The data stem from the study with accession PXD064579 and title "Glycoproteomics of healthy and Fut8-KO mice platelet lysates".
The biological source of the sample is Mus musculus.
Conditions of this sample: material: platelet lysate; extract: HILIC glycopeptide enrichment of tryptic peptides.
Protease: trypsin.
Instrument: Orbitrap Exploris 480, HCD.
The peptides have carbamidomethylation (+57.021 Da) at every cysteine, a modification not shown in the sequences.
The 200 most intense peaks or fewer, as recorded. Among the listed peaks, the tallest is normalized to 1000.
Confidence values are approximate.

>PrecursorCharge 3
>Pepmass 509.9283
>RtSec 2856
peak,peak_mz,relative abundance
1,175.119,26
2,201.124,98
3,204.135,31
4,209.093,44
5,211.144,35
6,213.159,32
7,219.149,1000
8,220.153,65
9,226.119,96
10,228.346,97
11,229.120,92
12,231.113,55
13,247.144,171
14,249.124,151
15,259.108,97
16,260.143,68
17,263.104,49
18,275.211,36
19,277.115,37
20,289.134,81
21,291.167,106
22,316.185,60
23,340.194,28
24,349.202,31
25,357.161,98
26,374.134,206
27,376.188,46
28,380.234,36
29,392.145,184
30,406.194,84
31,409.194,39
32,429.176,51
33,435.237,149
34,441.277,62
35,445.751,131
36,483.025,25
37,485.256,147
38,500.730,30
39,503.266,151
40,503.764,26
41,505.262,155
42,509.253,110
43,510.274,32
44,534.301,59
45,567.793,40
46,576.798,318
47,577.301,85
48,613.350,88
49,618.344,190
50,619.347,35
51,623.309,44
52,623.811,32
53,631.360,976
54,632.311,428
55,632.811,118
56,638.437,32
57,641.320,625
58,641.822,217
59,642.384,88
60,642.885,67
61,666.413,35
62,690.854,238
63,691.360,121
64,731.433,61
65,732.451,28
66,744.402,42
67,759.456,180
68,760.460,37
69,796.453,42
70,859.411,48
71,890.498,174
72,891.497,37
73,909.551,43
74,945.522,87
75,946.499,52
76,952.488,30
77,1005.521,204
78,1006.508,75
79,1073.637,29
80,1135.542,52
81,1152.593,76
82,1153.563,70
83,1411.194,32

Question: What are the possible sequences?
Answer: FVEFDMKPVCKK (prob. 99%)

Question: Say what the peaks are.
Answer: 219.149 [a2], 631.360 [y5], 641.320 [y10^2+], 632.311 [y10-H2O^2+], 576.798 [y9^2+], 690.854 [y11^2+], 641.822 [y10^2+ isotope], 374.134 [EFD-H2O internal], 1005.521 [y8], 392.145 [EFD internal], 759.456 [y6], 890.498 [y7], 247.144 [b2], 503.266 [y8^2+], 435.237 [y3], 485.256 [KPVC internal], 445.751 [y7^2+], 691.360 [y11^2+ isotope], 632.811 [y10-H2O^2+ isotope], 357.161 [PVC internal], 201.124 [VE-CO internal], 229.120 [VE internal], 577.301 [y9^2+ isotope], 289.134 [CK internal], 1152.593 [y9], 260.143 [MK internal], 220.153 [a2 isotope], 316.185 [y5^2+], 534.301 [y4], 263.104 [FD internal], 376.188 [b3], 567.793 [y9-H2O^2+], 760.460 [y6 isotope], 891.497 [y7 isotope], 275.211 [y2], 380.234 [y6^2+], 503.764 [y8^2+ isotope]
Probably co-isolated: DKPLKDVIIVDSGK/3 at m/z 509.63, with 204.135 [y2], 291.167 [y3], 406.194 [y4], 505.262 [y5], 618.344 [y6], 731.433 [y7], 796.453 [b7], 945.522 [y9]